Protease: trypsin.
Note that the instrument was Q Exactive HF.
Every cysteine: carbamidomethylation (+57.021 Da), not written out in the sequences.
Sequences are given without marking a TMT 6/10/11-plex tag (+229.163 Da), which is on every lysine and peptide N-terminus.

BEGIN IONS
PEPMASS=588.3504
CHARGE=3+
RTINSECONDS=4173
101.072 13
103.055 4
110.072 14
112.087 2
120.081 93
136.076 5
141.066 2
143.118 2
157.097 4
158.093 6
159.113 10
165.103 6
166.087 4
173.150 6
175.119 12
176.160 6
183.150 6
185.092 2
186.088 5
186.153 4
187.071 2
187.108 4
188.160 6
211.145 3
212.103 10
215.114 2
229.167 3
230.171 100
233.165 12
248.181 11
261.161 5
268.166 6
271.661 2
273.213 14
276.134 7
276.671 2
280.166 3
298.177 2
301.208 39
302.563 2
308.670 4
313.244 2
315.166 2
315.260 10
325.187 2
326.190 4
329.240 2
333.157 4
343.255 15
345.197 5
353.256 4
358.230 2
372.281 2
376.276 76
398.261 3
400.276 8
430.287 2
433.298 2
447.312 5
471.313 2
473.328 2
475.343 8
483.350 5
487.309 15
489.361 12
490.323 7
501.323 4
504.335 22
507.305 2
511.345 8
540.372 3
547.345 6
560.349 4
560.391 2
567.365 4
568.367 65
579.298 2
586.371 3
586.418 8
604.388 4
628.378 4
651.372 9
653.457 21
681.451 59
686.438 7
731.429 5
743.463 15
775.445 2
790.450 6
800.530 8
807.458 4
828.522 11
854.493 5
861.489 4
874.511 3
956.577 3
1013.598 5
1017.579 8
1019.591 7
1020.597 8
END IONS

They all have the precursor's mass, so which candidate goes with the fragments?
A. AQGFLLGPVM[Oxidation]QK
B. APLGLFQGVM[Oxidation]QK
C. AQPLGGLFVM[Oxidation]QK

Result: B, APLGLFQGVM[Oxidation]QK. Matched b and y ions: 7 for A, 13 for B and 6 for C.

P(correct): 99%
Identified fragments:
101.07	Q immonium
120.08	F immonium
157.10	int(GV)
158.09	int(QG-28)
183.15	int(PL-28)
186.09	int(QG)
211.15	int(PL)
230.17	whole tag
233.17	int(LF-28)
261.16	int(LF)
268.17	int(PLG)
273.21	a1
276.13	int(FQ)
301.21	b1
326.19	y3(2+)
333.16	int(FQG)
376.28	y1
398.26	b2
483.35	a3
487.31	y2-17
504.34	y2
511.35	b3
540.37	a4
568.37	b4
651.37	y3
653.46	a5
681.45	b5
686.44	y4-64
743.46	y5-64
800.53	a6
807.46	y5
828.52	b6
956.58	b7
1013.60	b8